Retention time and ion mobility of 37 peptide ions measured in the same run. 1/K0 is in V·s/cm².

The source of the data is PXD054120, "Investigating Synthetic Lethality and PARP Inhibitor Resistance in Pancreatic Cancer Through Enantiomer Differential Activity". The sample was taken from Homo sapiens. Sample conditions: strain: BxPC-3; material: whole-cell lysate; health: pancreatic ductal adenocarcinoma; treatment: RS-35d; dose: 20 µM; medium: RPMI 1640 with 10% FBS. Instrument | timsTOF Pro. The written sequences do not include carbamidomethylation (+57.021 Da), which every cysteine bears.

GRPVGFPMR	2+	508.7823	20.8	0.843
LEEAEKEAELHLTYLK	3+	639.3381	31.1	0.887
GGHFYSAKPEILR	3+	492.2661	22.2	0.856
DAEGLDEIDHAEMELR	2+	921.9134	38.4	1.173
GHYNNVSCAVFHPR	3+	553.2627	19.9	0.846
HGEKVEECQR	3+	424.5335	7.1	0.764
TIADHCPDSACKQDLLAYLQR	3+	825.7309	35.0	0.933
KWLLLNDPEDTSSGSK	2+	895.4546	34.5	1.111
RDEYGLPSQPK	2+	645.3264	19.7	0.951
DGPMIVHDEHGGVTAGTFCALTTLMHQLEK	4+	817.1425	51.7	1.056
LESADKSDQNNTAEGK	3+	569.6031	7.7	0.778
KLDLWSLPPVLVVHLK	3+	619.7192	50.8	0.958
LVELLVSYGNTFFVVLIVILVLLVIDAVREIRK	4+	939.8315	58.9	1.159
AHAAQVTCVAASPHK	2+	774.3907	12.9	1.072
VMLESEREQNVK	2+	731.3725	16.8	1.038
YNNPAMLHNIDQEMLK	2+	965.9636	34.5	1.166
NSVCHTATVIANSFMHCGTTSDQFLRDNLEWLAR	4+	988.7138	50.6	1.112
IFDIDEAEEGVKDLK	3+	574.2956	39.3	0.880
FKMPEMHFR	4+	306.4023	29.4	0.680
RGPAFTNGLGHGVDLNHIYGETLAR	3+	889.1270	36.6	1.035
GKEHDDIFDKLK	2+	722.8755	21.7	1.001
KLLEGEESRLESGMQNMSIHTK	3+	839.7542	30.9	1.080
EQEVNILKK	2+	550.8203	18.3	0.892
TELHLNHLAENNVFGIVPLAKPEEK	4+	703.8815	40.1	0.994
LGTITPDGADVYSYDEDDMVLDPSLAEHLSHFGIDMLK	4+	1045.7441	57.7	1.155
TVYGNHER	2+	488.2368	9.7	0.820
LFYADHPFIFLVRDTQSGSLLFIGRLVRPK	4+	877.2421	54.0	1.119
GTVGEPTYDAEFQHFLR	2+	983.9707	38.8	1.220
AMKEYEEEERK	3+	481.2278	11.4	0.764
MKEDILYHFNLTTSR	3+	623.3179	35.0	0.837
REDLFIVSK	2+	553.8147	27.0	0.876
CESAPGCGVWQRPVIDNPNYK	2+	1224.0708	31.0	1.236
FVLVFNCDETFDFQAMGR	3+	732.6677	58.8	0.968
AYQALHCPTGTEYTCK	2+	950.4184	21.5	1.140
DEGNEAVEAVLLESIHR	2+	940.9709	44.9	1.226
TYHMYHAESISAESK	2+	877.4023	18.3	1.091
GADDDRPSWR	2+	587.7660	16.4	0.903